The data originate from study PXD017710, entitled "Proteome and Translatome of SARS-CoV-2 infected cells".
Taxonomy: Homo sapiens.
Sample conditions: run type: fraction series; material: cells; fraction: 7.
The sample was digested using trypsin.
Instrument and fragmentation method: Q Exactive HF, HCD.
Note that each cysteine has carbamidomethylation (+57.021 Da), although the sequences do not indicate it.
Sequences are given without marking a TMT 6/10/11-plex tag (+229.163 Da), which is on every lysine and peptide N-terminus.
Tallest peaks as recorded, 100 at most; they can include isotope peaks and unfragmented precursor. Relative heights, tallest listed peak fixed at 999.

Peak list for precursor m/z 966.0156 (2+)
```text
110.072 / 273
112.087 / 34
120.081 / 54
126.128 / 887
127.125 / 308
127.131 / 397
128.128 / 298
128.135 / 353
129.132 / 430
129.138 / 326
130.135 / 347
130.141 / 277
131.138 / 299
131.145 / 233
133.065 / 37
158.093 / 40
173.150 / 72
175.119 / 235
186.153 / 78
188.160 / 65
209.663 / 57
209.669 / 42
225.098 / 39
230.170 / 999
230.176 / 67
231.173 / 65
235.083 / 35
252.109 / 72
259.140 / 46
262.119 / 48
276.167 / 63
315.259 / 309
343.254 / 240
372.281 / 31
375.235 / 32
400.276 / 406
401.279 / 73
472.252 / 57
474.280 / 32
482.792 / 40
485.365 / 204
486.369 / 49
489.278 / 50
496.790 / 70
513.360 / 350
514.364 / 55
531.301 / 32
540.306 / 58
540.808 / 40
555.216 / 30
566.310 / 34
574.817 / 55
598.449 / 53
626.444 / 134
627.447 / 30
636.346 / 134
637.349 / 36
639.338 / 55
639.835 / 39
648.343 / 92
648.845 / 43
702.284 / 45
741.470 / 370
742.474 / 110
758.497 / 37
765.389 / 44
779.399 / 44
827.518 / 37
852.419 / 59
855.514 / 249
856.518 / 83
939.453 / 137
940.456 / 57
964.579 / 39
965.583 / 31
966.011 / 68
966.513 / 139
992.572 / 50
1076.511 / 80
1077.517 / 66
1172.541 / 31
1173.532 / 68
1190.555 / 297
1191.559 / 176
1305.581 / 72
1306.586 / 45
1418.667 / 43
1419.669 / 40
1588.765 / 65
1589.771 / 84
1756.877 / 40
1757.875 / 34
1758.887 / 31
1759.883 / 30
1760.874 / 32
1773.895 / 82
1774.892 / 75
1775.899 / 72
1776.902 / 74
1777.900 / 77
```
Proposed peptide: LGLLDNHSSEFNVTR
Confidence: confident, 99%
PTMs: only the fixed ones; Formula: C81[13C]4H136N23[15N]O27; Calculated mass: 1930.0111 Da; Mass error: +2.9 ppm; Explained intensity: 90%; Backbone bonds with an ion: 14 of 14; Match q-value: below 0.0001; Organism: Homo sapiens; Neutral mass: 1930.017 Da; Residues the ladder does not order: none
Interpreted peaks:
| m/z | ion |
|---|---|
| 175.119 | y1 |
| 276.167 | y2 |
| 375.235 | y3 |
| 489.278 | y4 |
| 636.346 | y5 |
| 765.389 | y6 |
| 852.419 | y7 |
| 939.453 | y8 |
| 1076.511 | y9 |
| 1190.555 | y10 |
| 1305.581 | y11 |
| 1418.667 | y12 |
| 1588.765 | y14 |
| 343.254 | b1 |
| 400.276 | b2 |
| 513.360 | b3 |
| 626.444 | b4 |
| 741.470 | b5 |
| 855.514 | b6 |
| 992.572 | b7 |
| 496.790 | b7(2+) |
| 540.306 | b8(2+) |
| 648.343 | b10(2+) |
| 158.093 | y1-NH3 |
| 259.140 | y2-NH3 |
| 472.252 | y4-NH3 |
| 1172.541 | y10-H2O |
| 1173.532 | y10-NH3 |
| 531.301 | b8-H2O(2+) |
| 574.817 | b9-H2O(2+) |
| 639.338 | b10-H2O(2+) |
| 315.259 | a1 |
| 372.281 | a2 |
| 485.365 | a3 |
| 598.449 | a4 |
| 827.518 | a6 |
| 964.579 | a7 |
| 966.011 | parent(2+) |
| 225.098 | HS internal |
| 252.109 | NH internal |
| 262.119 | FN internal |
| 110.072 | imm. H |
| 112.087 | imm. R-NH3 |
| 120.081 | imm. F |
| 230.170 | whole tag |
| 126.128 | reporter ion |
| 127.125 | reporter ion |
| 127.131 | reporter ion |
| 128.128 | reporter ion |
| 128.135 | reporter ion |
| 129.132 | reporter ion |
| 129.138 | reporter ion |
| 130.135 | reporter ion |
| 130.141 | reporter ion |
| 131.138 | reporter ion |
| 131.145 | reporter ion |
| 231.173 | whole tag 13C |
| 401.279 | b2 13C |
| 486.369 | a3 13C |
| 514.364 | b3 13C |
| 540.808 | b8(2+) 13C |
| 627.447 | b4 13C |
| 637.349 | y5 13C |
| 639.835 | b10-H2O(2+) 13C |
| 648.845 | b10(2+) 13C |
| 742.474 | b5 13C |
| 856.518 | b6 13C |
| 940.456 | y8 13C |
| 965.583 | a7 13C |
| 966.513 | parent(2+) 13C |
| 1077.517 | y9 13C |
| 1191.559 | y10 13C |
| 1306.586 | y11 13C |
| 1419.669 | y12 13C |
| 1589.771 | y14 13C |